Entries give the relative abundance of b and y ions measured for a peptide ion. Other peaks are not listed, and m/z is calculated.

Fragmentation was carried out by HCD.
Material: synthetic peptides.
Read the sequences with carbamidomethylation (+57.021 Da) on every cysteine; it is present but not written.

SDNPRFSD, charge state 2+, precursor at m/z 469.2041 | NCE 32
- 134.04 = 10 [y1]
- 203.07 = 27 [b2]
- 221.08 = 6 [y2]
- 311.15 = 8 [y5^2]
- 317.11 = 3 [b3]
- 524.25 = 7 [y4]
- 570.26 = 4 [b5]
- 621.30 = 100 [y5]
- 717.33 = 7 [b6]
- 735.34 = 52 [y6]
- 850.37 = 8 [y7]

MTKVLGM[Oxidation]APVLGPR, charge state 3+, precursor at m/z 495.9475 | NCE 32
- 175.12 = 5 [y1]
- 233.10 = 5 [b2]
- 272.17 = 4 [y2]
- 319.70 = 29 [y6^2]
- 329.19 = 22 [y3]
- 389.20 = 7 [b7^2]
- 424.72 = 2 [b8^2]
- 442.28 = 61 [y4]
- 460.26 = 5 [b4]
- 473.25 = 1 [b9^2]
- 541.35 = 29 [y5]
- 573.34 = 3 [b5]
- 627.37 = 4 [y12^2]
- 630.36 = 8 [b6]
- 638.40 = 100 [y6]
- 677.90 = 7 [y13^2]
- 709.44 = 17 [y7]
- 777.40 = 8 [b7]
- 848.44 = 11 [b8]
- 913.49 = 7 [y9]
- 1026.58 = 7 [y10]
- 1044.56 = 1 [b10]
- 1125.64 = 3 [y11]

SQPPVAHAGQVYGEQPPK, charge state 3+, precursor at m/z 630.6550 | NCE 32
- 147.11 = 1 [y1]
- 216.10 = 49 [b2]
- 244.17 = 9 [y2]
- 313.15 = 1 [b3]
- 341.22 = 61 [y3]
- 409.71 = 3 [y7^2]
- 410.20 = 2 [b4]
- 459.24 = 1 [y8^2]
- 469.28 = 4 [y4]
- 598.32 = 1 [y5]
- 655.34 = 15 [y6]
- 655.83 = 3 [y12^2]
- 691.35 = 4 [y13^2]
- 740.88 = 2 [y14^2]
- 789.41 = 22 [y15^2]
- 818.40 = 21 [y7]
- 837.93 = 100 [y16^2]
- 917.47 = 5 [y8]
- 1102.55 = 5 [y10]
- 1173.59 = 5 [y11]
- 1310.65 = 2 [y12]
- 1381.69 = 1 [y13]

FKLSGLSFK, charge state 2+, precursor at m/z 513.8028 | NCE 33
- 147.11 = 15 [y1]
- 276.17 = 24 [b2]
- 294.18 = 13 [y2]
- 381.21 = 19 [y3]
- 389.25 = 12 [b3]
- 440.27 = 25 [y8^2]
- 476.29 = 2 [b4]
- 494.30 = 3 [y4]
- 533.31 = 2 [b5]
- 551.32 = 13 [y5]
- 638.35 = 49 [y6]
- 646.39 = 1 [b6]
- 733.42 = 7 [b7]
- 751.43 = 100 [y7]
- 879.53 = 7 [y8]

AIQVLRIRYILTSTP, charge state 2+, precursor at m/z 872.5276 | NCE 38
- 116.07 = 92 [y1]
- 185.13 = 39 [b2]
- 217.12 = 45 [y2]
- 313.19 = 100 [b3]
- 412.26 = 29 [b4]
- 475.82 = 47 [b8^2]
- 525.34 = 5 [b5]
- 613.89 = 18 [b10^2]
- 670.43 = 18 [b11^2]
- 681.44 = 24 [b6]
- 720.96 = 13 [b12^2]
- 764.47 = 21 [b13^2]
- 780.47 = 13 [y13^2]
- 815.00 = 37 [b14^2]
- 950.53 = 11 [y8]
- 1063.61 = 13 [y9]

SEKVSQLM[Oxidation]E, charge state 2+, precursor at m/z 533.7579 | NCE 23
- 148.06 = 41 [y1]
- 217.08 = 33 [b2]
- 295.10 = 100 [y2]
- 330.17 = 2 [b6^2]
- 345.18 = 23 [b3]
- 386.71 = 24 [b7^2]
- 408.18 = 47 [y3]
- 425.72 = 2 [y7^2]
- 444.25 = 37 [b4]
- 460.23 = 75 [b8^2]
- 531.28 = 25 [b5]
- 536.24 = 17 [y4]
- 623.27 = 27 [y5]
- 659.34 = 42 [b6]
- 722.34 = 39 [y6]
- 772.42 = 84 [b7]
- 850.43 = 47 [y7]
- 919.46 = 38 [b8]

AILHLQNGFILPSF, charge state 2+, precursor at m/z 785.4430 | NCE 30
- 166.09 = 2 [y1]
- 253.12 = 16 [y2]
- 350.17 = 100 [y3]
- 424.24 = 3 [b8^2]
- 435.27 = 7 [b4]
- 463.26 = 12 [y4]
- 497.78 = 3 [b9^2]
- 548.36 = 9 [b5]
- 676.41 = 6 [b6]
- 790.46 = 4 [b7]
- 847.48 = 8 [b8]
- 994.55 = 28 [b9]
- 1107.63 = 38 [b10]
- 1220.71 = 42 [b11]

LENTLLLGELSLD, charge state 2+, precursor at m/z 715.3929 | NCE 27
- 134.04 = 33 [y1]
- 247.13 = 100 [y2]
- 334.16 = 25 [y3]
- 357.18 = 13 [b3]
- 447.24 = 31 [y4]
- 458.22 = 30 [b4]
- 571.31 = 58 [b5]
- 633.31 = 49 [y6]
- 684.39 = 70 [b6]
- 746.39 = 48 [y7]
- 797.48 = 31 [b7]
- 859.48 = 35 [y8]
- 983.54 = 42 [b9]

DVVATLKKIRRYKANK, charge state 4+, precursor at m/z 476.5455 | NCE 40
- 147.11 = 36 [y1]
- 215.10 = 72 [b2]
- 261.16 = 10 [y2]
- 314.17 = 8 [b3]
- 332.19 = 9 [y3]
- 460.29 = 3 [y4]
- 473.31 = 8 [y11^3]
- 481.96 = 4 [b12^3]
- 506.99 = 36 [y12^3]
- 524.66 = 22 [b13^3]
- 524.82 = 13 [y8^2]
- 530.67 = 43 [y13^3]
- 563.69 = 9 [y14^3]
- 588.87 = 37 [y9^2]
- 652.92 = 55 [y10^2]
- 709.46 = 57 [y11^2]
- 722.44 = 33 [b12^2]
- 759.98 = 100 [y12^2]
- 786.49 = 19 [b13^2]
- 795.50 = 93 [y13^2]

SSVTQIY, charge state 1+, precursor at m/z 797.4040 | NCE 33
- 175.07 = 23 [b2]
- 182.08 = 61 [y1]
- 274.14 = 49 [b3]
- 295.17 = 28 [y2]
- 375.19 = 100 [b4]
- 503.25 = 66 [b5]
- 524.27 = 10 [y4]
- 616.33 = 31 [b6]

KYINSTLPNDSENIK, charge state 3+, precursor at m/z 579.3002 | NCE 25
- 147.11 = 4 [y1]
- 354.19 = 1 [b6^2]
- 405.25 = 2 [b3]
- 458.72 = 100 [y8^2]
- 503.28 = 2 [y4]
- 515.26 = 4 [y9^2]
- 519.29 = 1 [b4]
- 590.31 = 6 [y5]
- 606.32 = 2 [b5]
- 705.34 = 11 [y6]
- 707.37 = 22 [b6]
- 819.38 = 12 [y7]
- 820.46 = 34 [b7]
- 916.44 = 52 [y8]

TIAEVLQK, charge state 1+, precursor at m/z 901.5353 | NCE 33
- 147.11 = 10 [y1]
- 215.14 = 37 [b2]
- 275.17 = 33 [y2]
- 286.18 = 32 [b3]
- 388.26 = 62 [y3]
- 415.22 = 100 [b4]
- 487.32 = 29 [y4]
- 514.29 = 50 [b5]
- 616.37 = 15 [y5]
- 627.37 = 11 [b6]
- 687.40 = 23 [y6]
- 755.43 = 3 [b7]
- 800.49 = 3 [y7]

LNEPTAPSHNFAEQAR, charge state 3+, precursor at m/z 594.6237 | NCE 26
- 228.13 = 27 [b2]
- 252.13 = 2 [y4^2]
- 357.18 = 16 [b3]
- 374.21 = 1 [y3]
- 486.74 = 2 [y8^2]
- 503.26 = 2 [y4]
- 530.25 = 1 [y9^2]
- 574.29 = 4 [y5]
- 578.78 = 33 [y10^2]
- 614.30 = 11 [y11^2]
- 626.31 = 1 [b6]
- 664.82 = 11 [y12^2]
- 704.83 = 5 [b13^2]
- 713.35 = 100 [y13^2]
- 721.36 = 3 [y6]
- 768.86 = 21 [b14^2]
- 777.87 = 17 [y14^2]
- 834.89 = 10 [y15^2]
- 835.41 = 13 [y7]
- 1156.55 = 6 [y10]